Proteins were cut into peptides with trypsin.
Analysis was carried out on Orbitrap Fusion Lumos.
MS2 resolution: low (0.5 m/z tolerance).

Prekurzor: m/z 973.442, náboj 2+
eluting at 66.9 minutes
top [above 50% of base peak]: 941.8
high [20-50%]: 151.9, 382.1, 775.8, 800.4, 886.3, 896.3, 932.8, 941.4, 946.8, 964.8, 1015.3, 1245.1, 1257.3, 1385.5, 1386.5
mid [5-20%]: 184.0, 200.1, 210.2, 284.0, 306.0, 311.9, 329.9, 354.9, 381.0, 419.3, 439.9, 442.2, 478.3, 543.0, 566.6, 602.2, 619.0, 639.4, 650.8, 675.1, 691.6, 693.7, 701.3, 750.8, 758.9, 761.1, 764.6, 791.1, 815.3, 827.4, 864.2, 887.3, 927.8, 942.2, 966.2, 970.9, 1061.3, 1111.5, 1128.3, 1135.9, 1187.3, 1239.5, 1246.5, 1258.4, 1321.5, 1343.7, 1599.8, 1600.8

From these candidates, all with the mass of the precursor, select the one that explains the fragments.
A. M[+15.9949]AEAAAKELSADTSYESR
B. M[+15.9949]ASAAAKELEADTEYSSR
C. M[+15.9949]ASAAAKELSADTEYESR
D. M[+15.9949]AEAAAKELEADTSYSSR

Choose D, M[+15.9949]AEAAAKELEADTSYSSR.

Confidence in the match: firm, 99%
Explained peaks: b3-H2O+ = 329.9 | b4+ = 419.3 | b6-H2O+ = 543.0 | y14++ = 764.6 | y7+ = 815.3 | y16++ = 864.2 | y8+ = 886.3 | y8+ iso1 = 887.3 | y9+ = 1015.3 | y10+ = 1128.3 | y11-H2O+ = 1239.5 | b12+ = 1246.5 | y11+ = 1257.3 | y11+ iso1 = 1258.4 | y12+ = 1385.5